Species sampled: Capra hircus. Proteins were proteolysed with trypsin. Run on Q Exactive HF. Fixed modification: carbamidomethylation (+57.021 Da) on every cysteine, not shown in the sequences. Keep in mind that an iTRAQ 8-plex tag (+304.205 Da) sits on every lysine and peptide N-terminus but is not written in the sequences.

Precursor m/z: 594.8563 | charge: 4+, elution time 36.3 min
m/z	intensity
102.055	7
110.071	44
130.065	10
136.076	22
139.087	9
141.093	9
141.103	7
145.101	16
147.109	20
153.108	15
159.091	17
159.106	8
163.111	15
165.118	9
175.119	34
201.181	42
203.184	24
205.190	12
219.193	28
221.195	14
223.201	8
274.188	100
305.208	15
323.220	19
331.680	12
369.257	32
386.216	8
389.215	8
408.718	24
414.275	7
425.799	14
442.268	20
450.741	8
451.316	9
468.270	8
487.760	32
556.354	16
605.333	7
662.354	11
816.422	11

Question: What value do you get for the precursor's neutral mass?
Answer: It comes to 2375.396 Da, via (m/z − 1.00728) × 4.

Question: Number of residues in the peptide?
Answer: 12 residues long.

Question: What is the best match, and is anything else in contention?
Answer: KLFNLSKEDDVR
Assignment confidence: 99%

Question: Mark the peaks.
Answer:
- imm. E, 102.055
- y1, 175.119
- y2, 274.188
- b1++, 369.257
- y3, 389.215
- b2++, 425.799
- b4++, 556.354

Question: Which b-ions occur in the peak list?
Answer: b1, b2 and b4.

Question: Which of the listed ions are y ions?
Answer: y1, y2 and y3.

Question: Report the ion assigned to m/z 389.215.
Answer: The peak at m/z 389.215 is assigned to y3, which represents the last 3 residues (DVR), charge 1+.

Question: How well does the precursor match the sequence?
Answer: The calculated m/z equals 594.8558; accordingly, the error equals +0.8 ppm.